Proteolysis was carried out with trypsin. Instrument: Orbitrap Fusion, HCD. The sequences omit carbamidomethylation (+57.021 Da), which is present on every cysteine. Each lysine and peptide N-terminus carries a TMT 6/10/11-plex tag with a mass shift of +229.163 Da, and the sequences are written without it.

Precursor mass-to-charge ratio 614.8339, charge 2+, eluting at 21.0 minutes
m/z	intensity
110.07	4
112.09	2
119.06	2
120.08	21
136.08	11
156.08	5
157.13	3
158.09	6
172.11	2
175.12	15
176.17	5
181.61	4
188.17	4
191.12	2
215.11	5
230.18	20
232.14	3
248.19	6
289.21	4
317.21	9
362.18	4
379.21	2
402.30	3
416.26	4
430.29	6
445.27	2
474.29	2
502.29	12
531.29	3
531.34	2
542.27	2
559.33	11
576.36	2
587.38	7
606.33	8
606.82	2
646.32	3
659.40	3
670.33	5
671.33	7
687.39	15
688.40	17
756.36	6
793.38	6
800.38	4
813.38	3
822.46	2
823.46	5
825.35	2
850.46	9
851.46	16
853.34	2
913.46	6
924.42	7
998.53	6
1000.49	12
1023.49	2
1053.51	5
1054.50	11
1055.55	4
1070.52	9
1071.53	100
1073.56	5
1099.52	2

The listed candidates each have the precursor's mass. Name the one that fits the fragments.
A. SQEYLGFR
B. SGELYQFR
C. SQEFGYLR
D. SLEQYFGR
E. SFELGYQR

Answer: D (SLEQYFGR). A count of matched b and y ions gives 5 for A, 2 for B, 3 for C, 10 for D and 2 for E.

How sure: confident, 99%
Explained peaks:
112.09 → immonium R-NH3
120.08 → immonium F
136.08 → immonium Y
158.09 → y1-NH3
175.12 → y1
215.11 → y2-NH3
232.14 → y2
317.21 → b1
362.18 → y3-NH3
379.21 → y3
402.30 → a2
430.29 → b2
531.34 → a3
542.27 → y4
559.33 → b3
659.40 → a4
670.33 → y5
687.39 → b4
822.46 → a5
850.46 → b5